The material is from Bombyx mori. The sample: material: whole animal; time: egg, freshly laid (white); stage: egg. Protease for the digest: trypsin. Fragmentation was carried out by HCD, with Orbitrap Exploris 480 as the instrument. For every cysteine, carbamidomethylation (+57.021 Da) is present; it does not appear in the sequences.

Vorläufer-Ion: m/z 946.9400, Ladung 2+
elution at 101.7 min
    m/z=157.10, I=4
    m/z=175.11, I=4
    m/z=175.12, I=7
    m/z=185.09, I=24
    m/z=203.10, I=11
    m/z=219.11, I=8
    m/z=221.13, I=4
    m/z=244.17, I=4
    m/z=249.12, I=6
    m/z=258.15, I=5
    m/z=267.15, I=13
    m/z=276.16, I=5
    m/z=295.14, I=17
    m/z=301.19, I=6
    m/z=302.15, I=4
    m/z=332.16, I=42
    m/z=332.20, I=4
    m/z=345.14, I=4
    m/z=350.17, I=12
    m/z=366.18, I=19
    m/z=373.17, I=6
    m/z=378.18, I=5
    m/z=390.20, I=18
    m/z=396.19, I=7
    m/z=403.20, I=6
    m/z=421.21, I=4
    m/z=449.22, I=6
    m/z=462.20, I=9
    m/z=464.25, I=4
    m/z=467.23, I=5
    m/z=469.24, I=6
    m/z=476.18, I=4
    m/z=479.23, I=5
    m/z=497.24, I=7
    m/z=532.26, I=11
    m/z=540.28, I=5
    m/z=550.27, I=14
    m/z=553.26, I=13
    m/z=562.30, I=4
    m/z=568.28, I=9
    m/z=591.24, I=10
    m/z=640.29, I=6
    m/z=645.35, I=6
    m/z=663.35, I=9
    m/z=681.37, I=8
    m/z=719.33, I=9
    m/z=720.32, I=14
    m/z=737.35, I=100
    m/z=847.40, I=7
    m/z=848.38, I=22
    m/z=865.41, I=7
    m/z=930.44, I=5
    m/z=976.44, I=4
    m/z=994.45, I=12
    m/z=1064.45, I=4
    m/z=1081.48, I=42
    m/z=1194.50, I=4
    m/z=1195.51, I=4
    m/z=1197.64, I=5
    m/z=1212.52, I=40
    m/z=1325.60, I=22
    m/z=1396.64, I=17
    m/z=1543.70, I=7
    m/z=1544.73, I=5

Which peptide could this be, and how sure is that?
{"TTFFALMSEQPSYNEK": 0.99}

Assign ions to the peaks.
276.16 -> y2 | 390.20 -> y3 | 553.26 -> y4 | 640.29 -> y5 | 737.35 -> y6 | 865.41 -> y7 | 994.45 -> y8 | 1081.48 -> y9 | 1212.52 -> y10 | 1325.60 -> y11 | 1396.64 -> y12 | 1543.70 -> y13 | 203.10 -> b2 | 350.17 -> b3 | 497.24 -> b4 | 568.28 -> b5 | 258.15 -> y2-H2O | 373.17 -> y3-NH3 | 719.33 -> y6-H2O | 720.32 -> y6-NH3 | 847.40 -> y7-H2O | 848.38 -> y7-NH3 | 976.44 -> y8-H2O | 1064.45 -> y9-NH3 | 1194.50 -> y10-H2O | 185.09 -> b2-H2O | 332.16 -> b3-H2O | 479.23 -> b4-H2O | 550.27 -> b5-H2O | 663.35 -> b6-H2O | 175.11 -> a2 | 469.24 -> a4 | 540.28 -> a5 | 219.11 -> FA internal | 221.13 -> TF-CO internal | 249.12 -> TF internal | 267.15 -> FF-CO internal | 295.14 -> FF internal | 332.20 -> FAL internal | 345.14 -> SEQ internal | 366.18 -> FFA internal | 378.18 -> TFF-H2O internal | 396.19 -> TFF internal | 403.20 -> ALMS internal | 462.20 -> PSYN internal | 467.23 -> TFFA internal | 591.24 -> PSYNE internal | 1195.51 -> y10-H2O+i

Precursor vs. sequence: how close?
Expected m/z 946.9404; deviation -0.4 ppm.

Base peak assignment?
At m/z 737.35: y6, corresponding to the last 6 residues (PSYNEK), charge 1+.

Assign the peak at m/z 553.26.
The ion at m/z 553.26 is y4, corresponding to the last 4 residues (YNEK), charge 1+.

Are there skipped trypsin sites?
No.